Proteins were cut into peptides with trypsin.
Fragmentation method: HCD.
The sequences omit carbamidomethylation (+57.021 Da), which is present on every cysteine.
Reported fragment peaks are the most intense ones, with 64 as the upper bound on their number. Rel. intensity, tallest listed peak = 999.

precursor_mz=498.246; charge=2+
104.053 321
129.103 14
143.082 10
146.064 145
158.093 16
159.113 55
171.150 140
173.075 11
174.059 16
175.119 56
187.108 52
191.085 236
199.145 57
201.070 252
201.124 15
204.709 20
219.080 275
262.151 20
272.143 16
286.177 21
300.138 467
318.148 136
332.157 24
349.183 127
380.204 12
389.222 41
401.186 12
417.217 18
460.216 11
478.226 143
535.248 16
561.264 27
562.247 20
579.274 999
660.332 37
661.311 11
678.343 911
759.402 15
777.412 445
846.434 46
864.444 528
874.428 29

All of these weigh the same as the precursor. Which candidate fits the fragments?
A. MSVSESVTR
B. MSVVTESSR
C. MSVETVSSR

B

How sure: 99%
Annotation: 175.119 (y1), 262.151 (y2), 349.183 (y3), 478.226 (y4), 579.274 (y5), 678.343 (y6), 777.412 (y7), 864.444 (y8), 219.080 (b2), 318.148 (b3), 417.217 (b4), 158.093 (y1-NH3), 332.157 (y3-NH3), 460.216 (y4-H2O), 561.264 (y5-H2O), 562.247 (y5-NH3), 660.332 (y6-H2O), 661.311 (y6-NH3), 759.402 (y7-H2O), 380.204 (y7-H2O²⁺), 846.434 (y8-H2O), 201.070 (b2-H2O), 300.138 (b3-H2O), 191.085 (a2), 389.222 (a4), 159.113 (int(SV-CO)), 171.150 (int(VV-CO)), 187.108 (int(SV)), 199.145 (int(VV)), 201.124 (int(VT)), 286.177 (int(SVV)), 104.053 (Imm-M)